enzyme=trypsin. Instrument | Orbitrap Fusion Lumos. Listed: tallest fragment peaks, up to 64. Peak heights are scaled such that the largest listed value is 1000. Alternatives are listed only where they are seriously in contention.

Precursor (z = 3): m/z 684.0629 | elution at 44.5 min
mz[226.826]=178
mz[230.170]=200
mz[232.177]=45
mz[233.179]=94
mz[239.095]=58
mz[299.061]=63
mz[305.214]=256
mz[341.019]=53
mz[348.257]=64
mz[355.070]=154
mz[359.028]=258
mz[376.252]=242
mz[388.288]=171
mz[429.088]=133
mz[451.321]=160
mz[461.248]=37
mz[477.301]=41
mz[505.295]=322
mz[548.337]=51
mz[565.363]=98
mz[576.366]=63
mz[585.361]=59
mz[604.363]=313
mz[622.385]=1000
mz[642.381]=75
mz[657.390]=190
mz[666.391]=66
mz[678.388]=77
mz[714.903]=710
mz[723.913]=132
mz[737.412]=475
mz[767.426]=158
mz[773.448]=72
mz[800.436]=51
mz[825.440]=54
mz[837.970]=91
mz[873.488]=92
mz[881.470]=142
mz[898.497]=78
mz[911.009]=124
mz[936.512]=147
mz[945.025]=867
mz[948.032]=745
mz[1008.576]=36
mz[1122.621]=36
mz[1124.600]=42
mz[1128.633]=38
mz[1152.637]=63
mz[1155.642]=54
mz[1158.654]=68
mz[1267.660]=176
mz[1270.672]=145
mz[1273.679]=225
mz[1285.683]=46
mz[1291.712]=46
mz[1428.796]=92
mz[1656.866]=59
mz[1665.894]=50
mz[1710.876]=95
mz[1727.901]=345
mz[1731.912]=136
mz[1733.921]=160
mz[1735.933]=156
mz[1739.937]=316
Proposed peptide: (tmtpro)-AEVYNK(tmtpro)DGNK(tmtpro) [confident, 99%]
Elemental formula: C72[13C]21H151N17[15N]6O27 | Calculated monoisotopic mass: 2049.1676 Da | Explained intensity: 46% | Order taken from the database: none
Peak identities:
| m/z | ion |
|---|---|
| 451.321 | y1 |
| 565.363 | y2 |
| 622.385 | y3 |
| 737.412 | y4 |
| 585.361 | y5^2 |
| 642.381 | y6^2 |
| 723.913 | y7^2 |
| 773.448 | y8^2 |
| 837.970 | y9^2 |
| 376.252 | b1 |
| 505.295 | b2 |
| 604.363 | b3 |
| 767.426 | b4 |
| 881.470 | b5 |
| 657.390 | b6^2 |
| 1428.796 | b7 |
| 714.903 | b7^2 |
| 800.436 | b9^2 |
| 548.337 | y2-17 |
| 348.257 | a1 |
| 477.301 | a2 |
| 576.366 | a3 |
| 678.388 | p-17^3 |
| 825.440 | YNK(tmtpro)D internal |
| 305.214 | whole tag |